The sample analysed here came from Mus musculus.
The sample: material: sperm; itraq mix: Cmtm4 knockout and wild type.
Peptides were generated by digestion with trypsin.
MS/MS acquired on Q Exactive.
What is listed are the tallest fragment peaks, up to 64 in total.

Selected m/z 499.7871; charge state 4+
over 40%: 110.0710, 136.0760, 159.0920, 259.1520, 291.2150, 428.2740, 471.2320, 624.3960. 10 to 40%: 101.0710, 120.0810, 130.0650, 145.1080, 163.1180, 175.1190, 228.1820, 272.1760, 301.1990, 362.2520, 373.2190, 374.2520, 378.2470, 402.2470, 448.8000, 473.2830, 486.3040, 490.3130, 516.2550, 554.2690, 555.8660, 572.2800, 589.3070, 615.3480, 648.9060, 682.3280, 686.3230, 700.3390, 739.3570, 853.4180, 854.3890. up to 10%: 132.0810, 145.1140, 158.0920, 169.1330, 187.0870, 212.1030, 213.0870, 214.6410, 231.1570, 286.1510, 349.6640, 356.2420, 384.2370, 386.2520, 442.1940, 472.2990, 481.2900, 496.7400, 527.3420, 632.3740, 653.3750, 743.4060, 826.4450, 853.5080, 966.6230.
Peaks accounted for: 291.22 [y1]; 428.27 [y2]; 214.64 [y2++]; 527.34 [y3]; 624.40 [y4]; 448.80 [y5++]; 555.87 [y7++]; 648.91 [y8++]; 259.15 [b1]; 471.23 [b3]; 572.28 [b4]; 700.34 [b5]; 554.27 [b4-H2O]; 682.33 [b5-H2O]; 231.16 [a1]; 213.09 [int PD]; 356.24 [int TK[iTRAQ4plex]-H2O]; 374.25 [int TK[iTRAQ4plex]]; 442.19 [int PDTQ]; 101.07 [immonium Q]; 110.07 [immonium H]; 159.09 [immonium W]; 145.11 [tag ion]
Candidate: [iTRAQ4plex]-NPDTQWITK[iTRAQ4plex]PVHK[iTRAQ4plex]
Probability: 0.99
Formula: C83[13C]9H146N23[15N]3O23; Calculated monoisotopic mass: 1995.1267 Da; Error: -3.7 ppm; Cleavages seen: 10 of 12; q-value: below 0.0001; Protein match: Large ribosomal subunit protein eL15 (Rpl15, Q9CZM2); Position in protein: 145-157; Taxon: Mus musculus; Observed mass: 1995.119 Da